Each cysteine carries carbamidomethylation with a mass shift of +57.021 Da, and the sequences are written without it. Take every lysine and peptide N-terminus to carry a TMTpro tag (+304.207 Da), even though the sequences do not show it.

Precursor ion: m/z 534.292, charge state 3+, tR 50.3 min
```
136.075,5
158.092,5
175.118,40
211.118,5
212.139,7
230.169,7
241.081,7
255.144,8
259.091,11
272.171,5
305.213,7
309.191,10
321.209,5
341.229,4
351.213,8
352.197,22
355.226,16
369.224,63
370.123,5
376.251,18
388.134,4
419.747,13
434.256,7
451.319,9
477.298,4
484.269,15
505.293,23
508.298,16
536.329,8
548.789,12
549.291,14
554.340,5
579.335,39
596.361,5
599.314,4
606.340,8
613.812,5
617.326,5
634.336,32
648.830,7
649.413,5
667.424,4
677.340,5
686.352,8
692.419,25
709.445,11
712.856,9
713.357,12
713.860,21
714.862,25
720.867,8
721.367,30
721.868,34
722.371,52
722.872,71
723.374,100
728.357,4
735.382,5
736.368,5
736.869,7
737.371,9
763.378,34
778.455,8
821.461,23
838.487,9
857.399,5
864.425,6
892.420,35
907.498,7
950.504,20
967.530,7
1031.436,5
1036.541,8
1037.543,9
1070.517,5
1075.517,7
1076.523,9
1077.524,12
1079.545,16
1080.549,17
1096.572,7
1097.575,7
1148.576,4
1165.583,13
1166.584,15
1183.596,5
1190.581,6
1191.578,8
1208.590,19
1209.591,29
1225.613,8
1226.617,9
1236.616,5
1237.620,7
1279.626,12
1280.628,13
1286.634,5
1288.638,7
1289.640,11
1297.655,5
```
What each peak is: y1 +R 175.118; y2 +P 272.171; y3 +P 369.224; y5 +AR 596.361; y6 +L 709.445; y6 2+ 355.226; y7 +E 838.487; y7 2+ 419.747; y8 +E 967.530; y8 2+ 484.269; y9 +E 1096.572; y9 2+ 548.789; y10 +E 1225.613; b1 +A 376.251; b2 +E 505.293; b3 +E 634.336; b4 +E 763.378; b5 +E 892.420; y1-NH3 158.092; y2-NH3 255.144; y3-H2O 351.213; y3-NH3 352.197; y4-NH3 508.298; y5-NH3 579.335; y6-NH3 692.419; y7-NH3 821.461; y8-NH3 950.504; y9-NH3 1079.545; y10-NH3 1208.590; a2 477.298; a3 606.340; a4 735.382; a5 864.425; internal-EE-H2O 241.081; internal-EE 259.091; internal-LAR 341.229; internal-EEE-H2O 370.123; internal-EEE 388.134; cleaved tag 305.213; y9 2+ isotope 549.291; y9-NH3 isotope 1080.549; y9 isotope 1097.575; y10 isotope 1226.617
Best candidate: AEEEELARPPR
Certainty: 0.99
PTMs: only the fixed ones | Molecular formula: C62[13C]7H114N18[15N]2O23 | Source protein: Latent-transforming growth factor beta-binding protein 2 (LTBP2, Q14767) | Protein's organism: Homo sapiens | Residues the ladder does not order: A7-R8

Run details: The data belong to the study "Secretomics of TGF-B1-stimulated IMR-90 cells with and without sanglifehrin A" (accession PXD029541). The sample comes from Homo sapiens. Sample details: strain: IMR-90; material: lung fibroblast culture supernatant (secretome); method: TMT multiplexed, Orbitrap Fusion Lumos; extract: tryptic peptides. The protease here was trypsin.